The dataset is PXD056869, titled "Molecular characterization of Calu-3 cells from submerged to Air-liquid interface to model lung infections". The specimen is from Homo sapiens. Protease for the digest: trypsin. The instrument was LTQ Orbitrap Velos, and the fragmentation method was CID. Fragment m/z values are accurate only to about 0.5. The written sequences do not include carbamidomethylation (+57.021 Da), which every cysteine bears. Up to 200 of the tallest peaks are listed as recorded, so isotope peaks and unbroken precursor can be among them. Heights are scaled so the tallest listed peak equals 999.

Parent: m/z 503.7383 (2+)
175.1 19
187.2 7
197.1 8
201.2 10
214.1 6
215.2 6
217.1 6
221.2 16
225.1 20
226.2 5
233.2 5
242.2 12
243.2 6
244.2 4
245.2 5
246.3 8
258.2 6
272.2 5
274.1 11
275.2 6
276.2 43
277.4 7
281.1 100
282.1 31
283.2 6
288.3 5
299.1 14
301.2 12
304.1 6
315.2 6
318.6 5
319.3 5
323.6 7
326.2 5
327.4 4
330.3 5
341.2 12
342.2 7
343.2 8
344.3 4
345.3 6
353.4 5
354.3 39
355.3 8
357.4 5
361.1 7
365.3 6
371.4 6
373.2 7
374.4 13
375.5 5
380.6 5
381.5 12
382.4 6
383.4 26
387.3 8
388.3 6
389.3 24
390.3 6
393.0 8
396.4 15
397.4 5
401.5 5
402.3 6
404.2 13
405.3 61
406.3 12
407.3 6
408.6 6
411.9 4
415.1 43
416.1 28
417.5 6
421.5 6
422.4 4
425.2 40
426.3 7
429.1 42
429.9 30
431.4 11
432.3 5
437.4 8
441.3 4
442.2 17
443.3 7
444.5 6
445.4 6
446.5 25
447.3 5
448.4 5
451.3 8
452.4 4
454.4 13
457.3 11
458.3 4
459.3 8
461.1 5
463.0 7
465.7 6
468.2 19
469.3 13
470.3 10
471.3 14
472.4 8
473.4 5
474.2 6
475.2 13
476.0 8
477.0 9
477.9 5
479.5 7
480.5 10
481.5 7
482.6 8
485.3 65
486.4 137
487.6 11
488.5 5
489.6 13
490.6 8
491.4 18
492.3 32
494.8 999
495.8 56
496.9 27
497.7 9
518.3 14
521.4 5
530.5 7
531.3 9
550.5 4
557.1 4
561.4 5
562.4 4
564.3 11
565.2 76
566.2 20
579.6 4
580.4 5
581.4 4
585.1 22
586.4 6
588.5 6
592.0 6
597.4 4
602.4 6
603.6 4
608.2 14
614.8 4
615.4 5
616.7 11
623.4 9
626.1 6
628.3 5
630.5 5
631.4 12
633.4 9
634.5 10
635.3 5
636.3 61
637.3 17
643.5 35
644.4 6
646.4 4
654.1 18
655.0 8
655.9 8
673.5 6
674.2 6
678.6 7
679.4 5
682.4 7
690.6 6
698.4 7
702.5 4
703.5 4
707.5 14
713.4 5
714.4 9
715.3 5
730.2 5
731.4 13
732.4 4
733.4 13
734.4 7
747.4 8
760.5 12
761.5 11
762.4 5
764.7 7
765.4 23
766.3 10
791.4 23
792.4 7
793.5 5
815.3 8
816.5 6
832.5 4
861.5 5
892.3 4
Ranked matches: {"QLEACETR": "almost certain"}
Share of listed intensity explained: 42%; Protein: Plectin (PLEC, Q15149); Position in protein: 1132-1139; Organism: Homo sapiens; Measured neutral mass: 1005.462 Da; Termini: one end was not made by the enzyme; Residues whose order the peaks leave open: Q1-L2, T7-R8
Peak identities: 276.2 (y2) | 405.3 (y3) | 565.2 (y4) | 636.3 (y5) | 765.4 (y6) | 383.4 (y6++) | 354.3 (b3-NH3) | 425.2 (b4-NH3) | 494.8 (prec-H2O++) | 355.3 (b3-NH3 iso1) | 406.3 (y3 iso1) | 426.3 (b4-NH3 iso1) | 566.2 (y4 iso1) | 637.3 (y5 iso1) | 766.3 (y6 iso1)